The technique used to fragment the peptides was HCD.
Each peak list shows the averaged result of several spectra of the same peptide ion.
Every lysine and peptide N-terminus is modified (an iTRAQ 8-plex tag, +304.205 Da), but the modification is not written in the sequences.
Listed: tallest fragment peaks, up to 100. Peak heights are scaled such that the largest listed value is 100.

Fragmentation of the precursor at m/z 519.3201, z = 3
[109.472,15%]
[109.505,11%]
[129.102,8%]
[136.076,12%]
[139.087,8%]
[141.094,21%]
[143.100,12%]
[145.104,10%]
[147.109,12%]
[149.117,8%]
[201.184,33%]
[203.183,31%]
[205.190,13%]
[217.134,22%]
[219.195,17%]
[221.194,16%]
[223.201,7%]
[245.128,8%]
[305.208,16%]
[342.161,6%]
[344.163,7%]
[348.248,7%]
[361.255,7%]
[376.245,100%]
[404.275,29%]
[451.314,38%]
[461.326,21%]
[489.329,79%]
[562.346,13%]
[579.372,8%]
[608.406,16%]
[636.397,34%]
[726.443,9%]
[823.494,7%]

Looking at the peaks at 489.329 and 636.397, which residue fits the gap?
The residue matching the gap of 147.068 is phenylalanine (F), residue mass 147.068.

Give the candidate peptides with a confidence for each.
1. ALFPPFQK (near certain)

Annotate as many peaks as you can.
y1 451.31, y2 579.37, y3 726.44, y4 823.49, b1 376.25, b2 489.33, b3 636.40, y2-NH3 562.35, a1 348.25, a3 608.41, int FP-CO 217.13, int FP 245.13, tag ion 305.21

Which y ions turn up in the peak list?
y1, y2, y3 and y4.

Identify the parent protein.
Protochlorophyllide reductase B, chloroplastic (PORB, P21218), residues 325 to 332.